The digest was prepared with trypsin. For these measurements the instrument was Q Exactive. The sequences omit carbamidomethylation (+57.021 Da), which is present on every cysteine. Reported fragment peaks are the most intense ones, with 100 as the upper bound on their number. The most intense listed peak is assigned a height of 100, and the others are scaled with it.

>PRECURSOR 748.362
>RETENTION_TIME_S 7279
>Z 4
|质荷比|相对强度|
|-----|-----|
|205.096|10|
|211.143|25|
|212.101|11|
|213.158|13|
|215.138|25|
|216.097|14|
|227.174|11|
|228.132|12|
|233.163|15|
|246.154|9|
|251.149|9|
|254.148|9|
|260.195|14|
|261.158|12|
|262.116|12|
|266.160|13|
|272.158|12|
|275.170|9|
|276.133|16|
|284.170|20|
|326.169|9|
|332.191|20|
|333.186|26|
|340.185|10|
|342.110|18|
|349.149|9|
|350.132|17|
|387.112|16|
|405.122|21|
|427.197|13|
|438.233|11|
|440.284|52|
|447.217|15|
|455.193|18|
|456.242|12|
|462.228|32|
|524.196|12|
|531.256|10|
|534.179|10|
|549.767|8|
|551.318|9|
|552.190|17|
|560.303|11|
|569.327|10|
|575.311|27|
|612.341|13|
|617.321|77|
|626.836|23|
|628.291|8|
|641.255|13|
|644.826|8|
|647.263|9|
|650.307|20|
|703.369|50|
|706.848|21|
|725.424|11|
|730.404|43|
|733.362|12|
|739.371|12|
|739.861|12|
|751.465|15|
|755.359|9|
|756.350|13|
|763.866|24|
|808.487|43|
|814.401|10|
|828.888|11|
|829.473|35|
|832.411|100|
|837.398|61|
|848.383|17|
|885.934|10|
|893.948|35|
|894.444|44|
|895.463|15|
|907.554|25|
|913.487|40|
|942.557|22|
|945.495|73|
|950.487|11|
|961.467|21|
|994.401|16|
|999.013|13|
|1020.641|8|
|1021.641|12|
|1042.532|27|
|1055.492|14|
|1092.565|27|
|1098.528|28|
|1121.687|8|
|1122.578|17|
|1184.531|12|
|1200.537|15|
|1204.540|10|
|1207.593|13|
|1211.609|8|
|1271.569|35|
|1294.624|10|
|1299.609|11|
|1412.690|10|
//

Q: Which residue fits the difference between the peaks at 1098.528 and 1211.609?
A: The step is 113.081; leucine or isoleucine (L/I) has residue mass 113.084 and matches it.

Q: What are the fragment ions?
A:
284.17 → y2
733.36 → y6
848.38 → y7
961.47 → y8
1098.53 → y9
549.77 → y9++
1211.61 → y10
1412.69 → y12
706.85 → y12++
763.87 → y13++
837.40 → y14++
893.95 → y15++
950.49 → y16++
999.01 → y17++
349.15 → b3
994.40 → b9
1204.54 → b11
266.16 → y2-H2O
755.36 → y13-NH3++
828.89 → y14-NH3++
531.26 → b5-H2O
1299.61 → b12-H2O
894.44 → y15++ M+1

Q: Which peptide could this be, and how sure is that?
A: ANYSLNTDDPLIFNSNLHLDYNTAHK (99%)

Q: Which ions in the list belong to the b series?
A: b3, b9 and b11.

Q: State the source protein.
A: Adenosine deaminase (ADA, A0A671UZQ4), residues 361 to 386.

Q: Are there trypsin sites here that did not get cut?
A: None were missed.